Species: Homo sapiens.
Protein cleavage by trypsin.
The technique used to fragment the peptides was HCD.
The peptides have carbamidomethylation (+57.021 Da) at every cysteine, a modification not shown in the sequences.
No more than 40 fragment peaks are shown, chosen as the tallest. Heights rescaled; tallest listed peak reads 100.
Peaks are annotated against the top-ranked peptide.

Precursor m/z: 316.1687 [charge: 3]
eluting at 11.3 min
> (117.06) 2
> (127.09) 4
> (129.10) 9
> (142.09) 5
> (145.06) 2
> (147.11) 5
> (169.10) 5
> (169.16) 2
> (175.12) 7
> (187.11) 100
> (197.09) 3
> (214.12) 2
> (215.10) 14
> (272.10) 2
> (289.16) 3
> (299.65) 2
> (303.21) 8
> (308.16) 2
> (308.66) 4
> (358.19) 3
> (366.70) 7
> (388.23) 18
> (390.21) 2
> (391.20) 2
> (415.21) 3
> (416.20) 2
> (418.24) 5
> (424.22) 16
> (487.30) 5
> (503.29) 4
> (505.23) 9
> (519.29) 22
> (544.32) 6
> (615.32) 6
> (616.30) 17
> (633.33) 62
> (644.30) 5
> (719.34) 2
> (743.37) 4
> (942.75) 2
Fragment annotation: y1 +K at 147.11, y2 +R at 303.21, y3 +D at 418.24, y4 +T at 519.29, y5 +N at 633.33, y6++ +V at 366.70, y7++ +D at 424.22, b2 +VD at 215.10, y1-H2O at 129.10, y5-H2O at 615.32, y5-NH3 at 616.30, y5-H2O++ at 308.16, y5-NH3++ at 308.66, y6-NH3++ at 358.19, y7-H2O++ at 415.21, b2-H2O at 197.09, a2 at 187.11, VN internal at 214.12
Hits:
  VDVNTDRK (99%)
PTMs: none
Elemental formula: C38H67N13O15
Theoretical neutral mass: 945.4880 Da
Error: -3.9 ppm
Bonds covered: 7 of 7
Protein's organism: Homo sapiens
Stretches of unproven order: none